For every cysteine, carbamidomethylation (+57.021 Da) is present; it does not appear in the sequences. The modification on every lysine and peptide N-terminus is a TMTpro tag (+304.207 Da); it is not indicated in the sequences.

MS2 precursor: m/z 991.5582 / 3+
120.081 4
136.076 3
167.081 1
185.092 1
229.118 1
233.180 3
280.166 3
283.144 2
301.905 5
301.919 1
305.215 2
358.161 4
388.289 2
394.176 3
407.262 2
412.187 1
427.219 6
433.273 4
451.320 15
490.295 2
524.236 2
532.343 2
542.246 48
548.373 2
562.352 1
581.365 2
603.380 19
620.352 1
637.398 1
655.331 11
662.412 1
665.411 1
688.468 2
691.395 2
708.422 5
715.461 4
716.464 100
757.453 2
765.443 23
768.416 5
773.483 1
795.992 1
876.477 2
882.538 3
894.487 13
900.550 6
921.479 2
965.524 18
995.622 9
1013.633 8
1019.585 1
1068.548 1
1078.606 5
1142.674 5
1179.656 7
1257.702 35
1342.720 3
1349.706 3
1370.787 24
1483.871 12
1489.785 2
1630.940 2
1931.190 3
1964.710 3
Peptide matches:
1. QGLLPSLEDLLFYTIAEGQEK (near certain, 99%)
Mass error: +4.2 ppm
Matched intensity: 88%
Bond coverage: 18 of 20
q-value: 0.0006
Neutral mass: 2971.653 Da
Peak assignments: [(120.081, "Imm-F"), (136.076, "Imm-Y"), (167.081, "internal PS-H2O"), (185.092, "internal PS"), (229.118, "internal DL"), (305.215, "intact tag"), (358.161, "internal LED"), (394.176, "internal FYT-H2O"), (412.187, "internal FYT"), (427.219, "internal PSLE"), (433.273, "b1"), (451.320, "y1"), (490.295, "b2"), (542.246, "internal PSLED"), (562.352, "y2-H2O"), (603.380, "b3"), (655.331, "internal PSLEDL"), (688.468, "a4"), (691.395, "y3-NH3"), (708.422, "y3"), (716.464, "b4"), (765.443, "y4"), (876.477, "y5-H2O"), (882.538, "b6-H2O"), (894.487, "y5"), (900.550, "b6"), (965.524, "y6"), (995.622, "b7-H2O"), (1013.633, "b7"), (1078.606, "y7"), (1142.674, "b8"), (1179.656, "y8"), (1257.702, "b9"), (1342.720, "y9"), (1370.787, "b10"), (1483.871, "b11"), (1489.785, "y10"), (1630.940, "b12")]
Likely also present: NLPQYVSNELLEEAFSVFGQVER (3+), giving b2 532.343, b4 757.453, y8 921.479, b6 1019.585, y9 1068.548, b9 1349.706

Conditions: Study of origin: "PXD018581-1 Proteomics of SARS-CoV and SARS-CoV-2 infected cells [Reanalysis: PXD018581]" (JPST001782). Conditions of this sample: organism: Homo sapiens; strain: H1299; material: cells. Peptides were produced with trypsin as the protease. The mass spectrometer used for acquisition was Q Exactive HF-X.